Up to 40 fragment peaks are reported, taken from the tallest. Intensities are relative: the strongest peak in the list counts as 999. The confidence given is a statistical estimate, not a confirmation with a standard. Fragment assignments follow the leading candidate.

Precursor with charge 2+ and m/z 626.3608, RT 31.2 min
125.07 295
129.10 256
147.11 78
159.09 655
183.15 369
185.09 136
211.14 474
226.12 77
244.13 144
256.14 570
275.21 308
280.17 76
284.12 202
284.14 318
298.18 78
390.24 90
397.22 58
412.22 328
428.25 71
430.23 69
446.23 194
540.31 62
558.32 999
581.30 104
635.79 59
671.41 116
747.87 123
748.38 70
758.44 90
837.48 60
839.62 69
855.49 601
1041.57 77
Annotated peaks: 147.11 y1, 275.21 y2, 558.32 y5, 671.41 y6, 758.44 y7, 855.49 y8, 428.25 y8++, 1041.57 y9, 211.14 b2, 397.22 b3, 129.10 y1-H2O, 540.31 y5-H2O, 837.48 y8-H2O, 183.15 a2, 185.09 internal-PS, 244.13 internal-DK, 412.22 internal-PADK, 581.30 internal-PSIPAD, 159.09 immonium W
First choice: LPWPSIPADKK
Certainty: 0.99
Alternatives: none found
PTMs: none
Chemical formula: C60H94N14O15
Theoretical neutral mass: 1250.7023 Da
Precursor error: +3.8 ppm
Matched intensity: 69%
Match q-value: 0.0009
Taxon: Haloferax volcanii
Observed mass: 1250.707 Da
Peptide ends: one end was not made by the enzyme

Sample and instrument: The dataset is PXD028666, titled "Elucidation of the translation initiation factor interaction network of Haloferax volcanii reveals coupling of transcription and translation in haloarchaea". The sample comes from Haloferax volcanii. Experimental condition: material: cytoplasmic extract, nickel affinity eluate; extract: His6-tag co-affinity isolation, tryptic digest. The digestion used trypsin. Data were collected with HCD fragmentation on LTQ Orbitrap Velos.